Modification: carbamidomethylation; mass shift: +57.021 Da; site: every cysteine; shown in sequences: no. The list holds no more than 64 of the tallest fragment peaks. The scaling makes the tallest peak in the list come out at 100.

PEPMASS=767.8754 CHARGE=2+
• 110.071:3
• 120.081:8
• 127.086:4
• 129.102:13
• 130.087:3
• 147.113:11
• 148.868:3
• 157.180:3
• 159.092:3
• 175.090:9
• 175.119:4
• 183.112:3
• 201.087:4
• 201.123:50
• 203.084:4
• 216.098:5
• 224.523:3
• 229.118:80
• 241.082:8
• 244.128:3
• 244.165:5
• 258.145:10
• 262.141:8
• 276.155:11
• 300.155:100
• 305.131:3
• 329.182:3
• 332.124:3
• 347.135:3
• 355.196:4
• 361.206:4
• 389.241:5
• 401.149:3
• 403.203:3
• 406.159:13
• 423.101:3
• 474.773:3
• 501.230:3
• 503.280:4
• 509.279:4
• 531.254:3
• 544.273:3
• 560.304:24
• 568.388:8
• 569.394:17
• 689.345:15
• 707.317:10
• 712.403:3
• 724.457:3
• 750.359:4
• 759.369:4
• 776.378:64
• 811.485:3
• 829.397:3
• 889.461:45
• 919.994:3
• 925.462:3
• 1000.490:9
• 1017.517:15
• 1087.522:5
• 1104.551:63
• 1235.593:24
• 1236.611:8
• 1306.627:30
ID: VEAMSQLSEGNIEK (confidence 99%)
Theoretical neutral mass: 1533.7345 Da
Backbone bonds with an ion: 12 of 13
Order not fixed by the main ion series: V1-E2
Ion assignments: 129.102 (y1-H2O+); 130.087 (y1-NH3+); 147.113 (y1+); 175.090 (internal AM-CO); 201.087 (internal EA); 201.123 (a2+); 203.084 (internal AM); 216.098 (internal SQ); 229.118 (b2+); 258.145 (y2-H2O+); 276.155 (y2+); 300.155 (b3+); 329.182 (internal SQL); 332.124 (internal EAM); 389.241 (y3+); 503.280 (y4+); 560.304 (y5+); 689.345 (y6+); 759.369 (b7+); 776.378 (y7+); 889.461 (y8+); 1000.490 (y9-NH3+); 1017.517 (y9+); 1087.522 (y10-NH3+); 1104.551 (y10+); 1235.593 (y11+); 1306.627 (y12+)

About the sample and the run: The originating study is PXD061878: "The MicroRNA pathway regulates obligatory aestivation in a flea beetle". The analysed material came from Psylliodes chrysocephalus. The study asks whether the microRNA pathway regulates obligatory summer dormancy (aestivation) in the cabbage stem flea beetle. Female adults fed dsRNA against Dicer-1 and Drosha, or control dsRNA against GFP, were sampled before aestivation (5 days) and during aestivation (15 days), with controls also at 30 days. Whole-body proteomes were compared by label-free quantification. Conditions of this sample: material: whole body, adult females (pool of 4). Enzyme: trypsin. Tandem mass spectra were obtained on Q Exactive by means of HCD fragmentation.